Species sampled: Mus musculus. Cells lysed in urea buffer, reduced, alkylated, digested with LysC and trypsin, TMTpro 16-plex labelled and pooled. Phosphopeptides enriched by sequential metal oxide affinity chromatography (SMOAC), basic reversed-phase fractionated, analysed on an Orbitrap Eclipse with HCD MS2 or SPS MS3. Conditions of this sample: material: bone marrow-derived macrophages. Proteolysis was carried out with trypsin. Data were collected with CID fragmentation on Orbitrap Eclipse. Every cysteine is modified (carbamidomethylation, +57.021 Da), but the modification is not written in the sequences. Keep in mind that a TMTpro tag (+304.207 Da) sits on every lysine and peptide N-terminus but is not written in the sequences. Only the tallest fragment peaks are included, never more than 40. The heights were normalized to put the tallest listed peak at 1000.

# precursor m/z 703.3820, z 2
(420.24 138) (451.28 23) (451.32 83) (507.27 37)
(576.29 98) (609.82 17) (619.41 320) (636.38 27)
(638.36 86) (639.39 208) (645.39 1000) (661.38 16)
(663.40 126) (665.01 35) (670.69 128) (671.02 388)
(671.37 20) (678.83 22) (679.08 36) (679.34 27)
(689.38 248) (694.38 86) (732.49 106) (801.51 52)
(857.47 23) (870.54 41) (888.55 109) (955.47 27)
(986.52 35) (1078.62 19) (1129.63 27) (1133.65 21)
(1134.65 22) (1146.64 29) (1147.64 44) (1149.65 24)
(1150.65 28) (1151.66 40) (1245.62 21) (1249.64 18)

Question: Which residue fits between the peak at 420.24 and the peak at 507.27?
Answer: The peaks are 87.03 apart, matching serine (S) with residue mass 87.03.

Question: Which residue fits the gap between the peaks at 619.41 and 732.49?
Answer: The residue mass of leucine or isoleucine (L/I) is 113.08, which matches the gap of 113.08.

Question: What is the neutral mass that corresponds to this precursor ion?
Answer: Subtract 1.00728 from the m/z and multiply the result by 2: 1404.749 Da.

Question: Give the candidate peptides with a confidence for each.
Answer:
* DSS(ph)LPAK, probability 99%

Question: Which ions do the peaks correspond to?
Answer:
420.24: b1
451.32: y1
507.27: b2
576.29: b3-H3PO4
619.41: y3
689.38: b4-H3PO4
694.38: p-H2O²⁺
732.49: y4
801.51: y5-H3PO4
857.47: b6-H3PO4
888.55: y6-H3PO4
986.52: y6

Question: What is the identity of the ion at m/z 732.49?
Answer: The annotation at m/z 732.49 is y4, which stands for the last 4 residues (LPAK), charge 1+.

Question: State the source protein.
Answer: Disintegrin and metalloproteinase domain-containing protein 8 (Adam8, Q05910), residues 712 to 718.

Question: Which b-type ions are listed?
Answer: b1 and b2.